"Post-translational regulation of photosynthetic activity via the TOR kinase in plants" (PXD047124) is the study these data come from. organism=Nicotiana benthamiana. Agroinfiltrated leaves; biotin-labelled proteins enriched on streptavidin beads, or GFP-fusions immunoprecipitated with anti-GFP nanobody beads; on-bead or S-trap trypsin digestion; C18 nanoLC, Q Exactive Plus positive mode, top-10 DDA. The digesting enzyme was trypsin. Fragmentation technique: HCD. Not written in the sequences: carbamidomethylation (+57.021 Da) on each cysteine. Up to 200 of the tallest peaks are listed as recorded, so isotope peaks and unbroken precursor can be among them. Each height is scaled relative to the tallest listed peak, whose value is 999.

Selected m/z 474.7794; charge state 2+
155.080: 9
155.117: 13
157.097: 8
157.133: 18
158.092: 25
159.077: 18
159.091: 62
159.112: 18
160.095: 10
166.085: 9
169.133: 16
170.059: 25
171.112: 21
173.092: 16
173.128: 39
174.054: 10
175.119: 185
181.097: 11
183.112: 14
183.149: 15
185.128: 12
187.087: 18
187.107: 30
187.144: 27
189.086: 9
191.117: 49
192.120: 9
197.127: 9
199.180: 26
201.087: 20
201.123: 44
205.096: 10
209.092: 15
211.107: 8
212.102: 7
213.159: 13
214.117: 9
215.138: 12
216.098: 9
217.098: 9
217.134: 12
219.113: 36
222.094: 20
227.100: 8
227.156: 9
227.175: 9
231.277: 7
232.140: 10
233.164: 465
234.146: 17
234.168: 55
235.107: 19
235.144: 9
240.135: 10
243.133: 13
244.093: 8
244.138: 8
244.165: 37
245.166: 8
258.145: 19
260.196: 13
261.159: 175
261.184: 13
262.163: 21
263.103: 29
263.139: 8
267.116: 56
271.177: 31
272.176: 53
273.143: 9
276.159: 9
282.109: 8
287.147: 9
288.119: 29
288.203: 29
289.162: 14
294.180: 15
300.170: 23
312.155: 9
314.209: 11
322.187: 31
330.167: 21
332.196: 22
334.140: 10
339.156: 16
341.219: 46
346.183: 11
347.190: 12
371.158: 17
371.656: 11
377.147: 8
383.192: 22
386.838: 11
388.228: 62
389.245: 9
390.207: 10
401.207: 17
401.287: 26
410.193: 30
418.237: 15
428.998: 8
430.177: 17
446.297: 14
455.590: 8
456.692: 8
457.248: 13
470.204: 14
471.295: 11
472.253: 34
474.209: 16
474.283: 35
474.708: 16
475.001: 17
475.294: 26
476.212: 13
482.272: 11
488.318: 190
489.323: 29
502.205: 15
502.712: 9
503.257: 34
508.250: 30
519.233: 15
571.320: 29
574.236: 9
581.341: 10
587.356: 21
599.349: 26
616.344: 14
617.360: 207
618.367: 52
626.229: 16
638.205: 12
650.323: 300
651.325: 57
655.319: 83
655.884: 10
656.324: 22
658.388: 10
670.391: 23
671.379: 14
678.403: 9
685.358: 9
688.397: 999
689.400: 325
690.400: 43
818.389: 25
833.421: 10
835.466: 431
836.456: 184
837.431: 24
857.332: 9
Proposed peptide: IFAESILR (very high)
Molecular formula: C44H73N11O12
Explained intensity: 60%
Backbone bonds with an ion: 7 of 7
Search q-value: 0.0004
Annotated peaks:
y1-NH3	158.092
int. AE-CO	173.092
int. SI-CO	173.128
y1	175.119
int. SI-H2O	183.112
int. FA-CO	191.117
int. FA-CO isotope	192.120
int. IL-CO	199.180
int. AE	201.087
int. SI	201.123
int. FA	219.113
int. IL	227.175
a2	233.164
a2 isotope	234.168
b2	261.159
b2 isotope	262.163
y2-NH3	271.177
int. AES	288.119
y2	288.203
int. ESI-H2O	312.155
int. SIL	314.209
int. ESI	330.167
b3	332.196
y3	401.287
y7++	418.237
y4-NH3	471.295
y4	488.318
y4 isotope	489.323
y5-H2O	599.349
y5	617.360
y5 isotope	618.367
y6-H2O	670.391
y6	688.397
y6 isotope	689.400
y6 2nd isotope	690.400
y7	835.466